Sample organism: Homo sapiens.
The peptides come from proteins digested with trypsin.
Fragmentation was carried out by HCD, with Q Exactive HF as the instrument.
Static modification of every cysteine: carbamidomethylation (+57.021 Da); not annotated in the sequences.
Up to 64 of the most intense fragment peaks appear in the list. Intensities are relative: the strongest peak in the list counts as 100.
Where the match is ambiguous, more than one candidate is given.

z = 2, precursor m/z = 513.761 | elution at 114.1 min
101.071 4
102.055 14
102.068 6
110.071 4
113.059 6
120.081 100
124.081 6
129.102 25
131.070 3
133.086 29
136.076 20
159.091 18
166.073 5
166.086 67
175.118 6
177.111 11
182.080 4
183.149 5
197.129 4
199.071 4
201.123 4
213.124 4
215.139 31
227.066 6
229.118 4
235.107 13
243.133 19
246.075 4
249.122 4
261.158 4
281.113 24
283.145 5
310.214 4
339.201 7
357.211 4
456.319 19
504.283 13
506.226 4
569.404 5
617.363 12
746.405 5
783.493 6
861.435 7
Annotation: 166.086: y1, 281.113: y2, 357.211: b3, 504.283: b4, 617.363: b5, 746.405: b6, 861.435: b7, 339.201: b3-H2O, 201.123: internal-VE-CO, 215.139: internal-LE-CO, 229.118: internal-VE, 243.133: internal-LE, 261.158: internal-FL, 102.055: Imm-E, 120.081: Imm-F
Leading candidate: KVEFLEDF 98%
Chemical formula: C49H71N9O15 | Theoretical neutral mass: 1025.5070 Da | Backbone bonds with an ion: 5 of 7 | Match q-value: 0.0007 | Protein: Pre-mRNA-processing factor 39 (PRPF39, Q86UA1) | Residues: 573-580 | Taxon: Homo sapiens | Cleavage: one end was not made by the enzyme | Residues the ladder does not order: K1-E3